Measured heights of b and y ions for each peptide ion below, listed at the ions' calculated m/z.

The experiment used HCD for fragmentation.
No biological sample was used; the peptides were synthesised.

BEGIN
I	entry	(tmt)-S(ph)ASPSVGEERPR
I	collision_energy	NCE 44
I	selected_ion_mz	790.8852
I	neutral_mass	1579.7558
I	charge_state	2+
175.12 : 56 = y1+, 272.17 : 100 = y2+, 397.17 : 20 = b1+, 428.27 : 22 = y3+, 513.77 : 25 = y9++
557.32 : 24 = y4+, 743.38 : 16 = y6+, 842.45 : 9 = y7+, 1026.53 : 22 = y9+, 1113.56 : 8 = y10+
END

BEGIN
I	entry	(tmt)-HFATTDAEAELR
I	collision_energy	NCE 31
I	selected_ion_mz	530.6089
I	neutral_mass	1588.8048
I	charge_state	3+
175.12 : 20 = y1+, 184.12 : 5 = b1++, 244.65 : 1 = y4++, 257.65 : 96 = b2++, 288.20 : 55 = y2+
293.17 : 100 = b3++, 343.69 : 43 = b4++, 344.68 : 3 = y6++, 367.23 : 95 = b1+, 394.22 : 6 = b5++
417.25 : 17 = y3+, 451.73 : 81 = b6++, 487.25 : 11 = b7++, 488.28 : 53 = y4+, 514.30 : 29 = b2+
551.77 : 5 = b8++, 585.33 : 34 = b3+, 617.33 : 33 = y5+, 686.38 : 10 = b4+, 688.36 : 35 = y6+
787.43 : 2 = b5+, 803.39 : 34 = y7+, 902.46 : 5 = b6+, 904.44 : 18 = y8+, 973.49 : 1 = b7+
1005.48 : 9 = y9+
END

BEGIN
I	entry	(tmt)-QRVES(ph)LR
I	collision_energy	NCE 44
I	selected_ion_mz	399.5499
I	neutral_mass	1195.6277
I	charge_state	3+
175.12 : 100 = y1+, 257.67 : 44 = b2++, 288.20 : 18 = y2+, 307.20 : 4 = b3++, 358.23 : 52 = b1+
371.72 : 27 = b4++, 742.44 : 5 = b4+
END

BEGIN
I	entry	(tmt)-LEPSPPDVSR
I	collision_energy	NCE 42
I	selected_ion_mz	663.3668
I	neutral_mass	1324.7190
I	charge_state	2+
175.12 : 63 = y1+, 262.15 : 12 = y2+, 335.68 : 3 = y6++, 343.25 : 59 = b1+, 361.22 : 100 = y3+
472.30 : 73 = b2+, 476.25 : 4 = y4+, 569.35 : 7 = b3+, 573.30 : 5 = y5+, 656.38 : 38 = b4+
670.35 : 19 = y6+, 757.38 : 4 = y7+, 854.44 : 50 = y8+, 965.51 : 16 = b7+, 983.48 : 7 = y9+
END